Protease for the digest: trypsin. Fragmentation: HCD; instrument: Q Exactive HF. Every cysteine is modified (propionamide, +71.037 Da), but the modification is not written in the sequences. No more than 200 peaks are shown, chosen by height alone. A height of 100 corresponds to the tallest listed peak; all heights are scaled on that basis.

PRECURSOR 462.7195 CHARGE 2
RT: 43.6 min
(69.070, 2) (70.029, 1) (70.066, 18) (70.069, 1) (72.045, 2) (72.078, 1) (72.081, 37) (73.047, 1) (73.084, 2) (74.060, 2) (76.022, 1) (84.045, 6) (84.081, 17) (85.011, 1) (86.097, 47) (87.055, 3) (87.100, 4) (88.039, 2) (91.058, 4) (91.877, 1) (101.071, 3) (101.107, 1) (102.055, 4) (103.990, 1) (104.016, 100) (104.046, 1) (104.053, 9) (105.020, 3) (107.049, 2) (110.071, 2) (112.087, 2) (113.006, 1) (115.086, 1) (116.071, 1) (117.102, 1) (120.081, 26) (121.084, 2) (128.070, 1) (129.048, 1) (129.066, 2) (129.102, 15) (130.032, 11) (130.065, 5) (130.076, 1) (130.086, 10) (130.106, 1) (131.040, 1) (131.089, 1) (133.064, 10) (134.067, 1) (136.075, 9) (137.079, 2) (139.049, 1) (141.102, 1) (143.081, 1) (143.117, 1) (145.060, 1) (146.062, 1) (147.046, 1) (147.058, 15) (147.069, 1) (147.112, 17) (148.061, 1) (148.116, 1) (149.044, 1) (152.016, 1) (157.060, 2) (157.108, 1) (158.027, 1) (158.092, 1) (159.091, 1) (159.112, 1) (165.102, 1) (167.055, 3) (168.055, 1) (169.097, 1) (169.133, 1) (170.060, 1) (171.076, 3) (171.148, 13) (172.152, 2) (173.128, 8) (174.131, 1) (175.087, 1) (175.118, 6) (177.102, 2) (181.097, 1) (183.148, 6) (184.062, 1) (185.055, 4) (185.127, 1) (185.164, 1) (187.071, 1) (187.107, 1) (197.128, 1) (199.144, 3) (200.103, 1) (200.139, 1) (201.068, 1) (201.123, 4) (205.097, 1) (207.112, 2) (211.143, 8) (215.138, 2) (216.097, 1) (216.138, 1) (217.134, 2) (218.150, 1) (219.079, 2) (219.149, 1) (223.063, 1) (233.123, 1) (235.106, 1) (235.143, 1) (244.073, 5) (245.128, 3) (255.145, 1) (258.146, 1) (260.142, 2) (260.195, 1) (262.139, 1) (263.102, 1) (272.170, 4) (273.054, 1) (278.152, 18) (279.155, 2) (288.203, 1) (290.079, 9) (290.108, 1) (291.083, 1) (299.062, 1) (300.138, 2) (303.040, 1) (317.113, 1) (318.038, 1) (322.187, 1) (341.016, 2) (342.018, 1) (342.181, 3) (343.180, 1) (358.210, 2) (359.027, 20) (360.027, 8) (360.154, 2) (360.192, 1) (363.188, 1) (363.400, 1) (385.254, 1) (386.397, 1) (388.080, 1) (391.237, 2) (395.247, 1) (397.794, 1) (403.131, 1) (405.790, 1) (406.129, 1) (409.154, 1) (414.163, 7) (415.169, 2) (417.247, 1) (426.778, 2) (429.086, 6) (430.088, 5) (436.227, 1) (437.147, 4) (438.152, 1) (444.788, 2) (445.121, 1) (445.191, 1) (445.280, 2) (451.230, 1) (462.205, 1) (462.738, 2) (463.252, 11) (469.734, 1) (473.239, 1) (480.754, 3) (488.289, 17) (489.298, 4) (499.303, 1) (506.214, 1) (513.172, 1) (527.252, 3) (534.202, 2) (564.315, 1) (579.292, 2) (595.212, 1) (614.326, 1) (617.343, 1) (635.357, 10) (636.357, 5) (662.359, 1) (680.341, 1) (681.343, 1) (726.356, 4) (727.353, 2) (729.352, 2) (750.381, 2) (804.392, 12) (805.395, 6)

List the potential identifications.
CDFPIMK, 0.99

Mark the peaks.
70.066 -> imm P; 84.081 -> imm K-NH3; 86.097 -> imm L/I; 87.100 -> imm L/I 13C; 88.039 -> imm D; 101.107 -> imm K; 104.053 -> imm M; 120.081 -> imm F; 121.084 -> imm F 13C; 129.102 -> y1-H2O; 130.086 -> y1-NH3; 131.089 -> y1-NH3 13C; 147.058 -> a1; 147.112 -> y1; 148.061 -> a1 13C; 148.116 -> y1 13C; 260.142 -> y2-H2O; 278.152 -> y2; 279.155 -> y2 13C; 290.079 -> b2; 291.083 -> b2 13C; 342.181 -> PIM internal; 358.210 -> FPI internal; 360.154 -> DFP internal; 391.237 -> y3; 409.154 -> a3; 437.147 -> b3; 438.152 -> b3 13C; 473.239 -> DFPI internal; 488.289 -> y4; 534.202 -> b4; 635.357 -> y5; 636.357 -> y5 13C; 750.381 -> y6

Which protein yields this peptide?
Lactoylglutathione lyase (GLO1, Q04760), residues 61 to 67.